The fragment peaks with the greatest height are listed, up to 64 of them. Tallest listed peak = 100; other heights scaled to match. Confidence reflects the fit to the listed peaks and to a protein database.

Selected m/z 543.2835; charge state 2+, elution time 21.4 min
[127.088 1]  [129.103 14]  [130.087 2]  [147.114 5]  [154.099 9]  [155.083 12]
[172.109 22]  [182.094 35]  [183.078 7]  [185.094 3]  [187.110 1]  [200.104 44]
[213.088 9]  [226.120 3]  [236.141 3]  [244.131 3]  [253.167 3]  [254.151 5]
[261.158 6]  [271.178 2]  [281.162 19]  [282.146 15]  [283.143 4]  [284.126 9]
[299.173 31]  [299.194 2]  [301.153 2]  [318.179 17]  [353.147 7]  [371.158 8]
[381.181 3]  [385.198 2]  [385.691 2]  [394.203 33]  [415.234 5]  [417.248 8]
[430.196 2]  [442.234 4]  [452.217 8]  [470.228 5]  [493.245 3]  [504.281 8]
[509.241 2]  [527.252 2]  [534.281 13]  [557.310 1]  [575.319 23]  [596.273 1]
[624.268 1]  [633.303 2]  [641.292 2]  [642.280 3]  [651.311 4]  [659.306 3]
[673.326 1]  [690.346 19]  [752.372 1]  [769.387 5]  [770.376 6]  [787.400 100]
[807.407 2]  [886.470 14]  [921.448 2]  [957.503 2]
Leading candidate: QAVPDASVGNK
Estimated confidence: very high, 99%
PTMs: none | Calculated mass: 1084.5513 Da | Mass error: +1.1 ppm | Share of listed intensity explained: 85% | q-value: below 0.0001 | Source protein: Protein 4.1 homolog isoform X1 (LOC113494423, A0A7E5VJS5) | Position in protein: 1734-1744 | Taxon: Trichoplusia ni | Measured neutral mass: 1084.552 Da | Residues the ladder does not order: none
Matched peaks: 129.103 y1-H2O | 130.087 y1-NH3 | 147.114 y1 | 172.109 a2 | 182.094 b2-H2O | 183.078 b2-NH3 | 185.094 PD-CO internal | 187.110 SV internal | 200.104 b2 | 213.088 PD internal | 244.131 y2-NH3 | 261.158 y2 | 271.178 a3 | 281.162 b3-H2O | 282.146 b3-NH3 | 284.126 PDA internal | 299.173 b3 | 301.153 y3-NH3 | 318.179 y3 | 371.158 PDAS internal | 385.198 y8-H2O²⁺ | 385.691 y8-NH3²⁺ | 394.203 y8²⁺ | 417.248 y4 | 470.228 PDASV internal | 493.245 b5-H2O | 504.281 y5 | 527.252 PDASVG internal | 534.281 precursor-H2O²⁺ | 557.310 y6-H2O | 575.319 y6 | 651.311 b7-H2O | 673.326 y7-NH3 | 690.346 y7 | 769.387 y8-H2O | 770.376 y8-NH3 | 787.400 y8 | 807.407 b9-H2O | 886.470 y9 | 921.448 b10-H2O | 957.503 y10

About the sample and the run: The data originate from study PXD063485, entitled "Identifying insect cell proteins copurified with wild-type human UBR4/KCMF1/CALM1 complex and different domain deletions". Sample organism: Trichoplusia ni. Experimental condition: strain: High Five cells; material: purified recombinant human UBR4/KCMF1/CALM1 complex with copurified insect proteins; extract: HisTrap affinity and size-exclusion purification. The sample was digested using trypsin. Fragmentation by HCD; spectra measured on Orbitrap Exploris 480.